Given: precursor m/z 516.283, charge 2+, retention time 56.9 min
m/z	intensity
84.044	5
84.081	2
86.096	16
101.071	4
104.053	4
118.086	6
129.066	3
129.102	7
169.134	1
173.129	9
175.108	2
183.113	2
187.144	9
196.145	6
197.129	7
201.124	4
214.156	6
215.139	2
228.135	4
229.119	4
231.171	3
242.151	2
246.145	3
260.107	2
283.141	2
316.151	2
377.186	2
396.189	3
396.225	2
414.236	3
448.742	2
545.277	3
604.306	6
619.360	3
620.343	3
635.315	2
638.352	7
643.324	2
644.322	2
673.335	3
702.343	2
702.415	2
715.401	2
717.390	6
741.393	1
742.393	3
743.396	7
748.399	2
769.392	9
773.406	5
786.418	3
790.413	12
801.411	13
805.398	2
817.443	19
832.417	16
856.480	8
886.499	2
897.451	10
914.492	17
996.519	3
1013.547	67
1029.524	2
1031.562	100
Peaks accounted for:
| m/z | ion |
|---|---|
| 118.09 | y1 +V |
| 246.15 | y2 +Q |
| 377.19 | y3 +M |
| 790.41 | y7 |
| 242.15 | b2 +QI |
| 786.42 | b7 |
| 228.14 | y2-H2O |
| 229.12 | y2-NH3 |
| 396.19 | b4-H2O |
| 638.35 | b6-NH3 |
| 769.39 | b7-NH3 |
| 897.45 | b8-NH3 |
| 448.74 | b8-H2O²⁺ |
| 101.07 | a1 |
| 214.16 | a2 |
| 1031.56 | p |
| 414.24 | int IGDK |
| 84.04 | immonium Q-NH3 |
| 84.08 | immonium K-NH3 |
| 86.10 | immonium L/I |
| 104.05 | immonium M |
Proposed sequence: QIGDKIMQV (very strong, 98%)
Mods: none | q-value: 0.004 | Source protein: Tax1-binding protein 3 (TAX1BP3, O14907) | Position in protein: 72-80 | Protein's organism: Homo sapiens | Neutral mass: 1030.551 Da | Order taken from the database: Q1-I2, G3-I6
Probable second peptide in the scan: SLDLGRSDGL (2+), giving b2 201.12, b3 316.15, y6 604.31, y7 717.39, y8 832.42

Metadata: Taxon: Homo sapiens. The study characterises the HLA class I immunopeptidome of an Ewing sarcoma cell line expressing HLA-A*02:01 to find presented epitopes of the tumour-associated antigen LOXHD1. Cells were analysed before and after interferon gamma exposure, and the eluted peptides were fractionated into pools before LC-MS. Experimental condition: run type: fraction series; strain: SK-N-MC expressing HLA-A*02:01; material: cells; health: Ewing sarcoma; treatment: untreated; extract: HLA class I peptides (bb7.2 immunoprecipitation); fraction: 9. These peptides were analyzed without prior protease digestion. The experiment used Orbitrap Fusion as its mass spectrometer.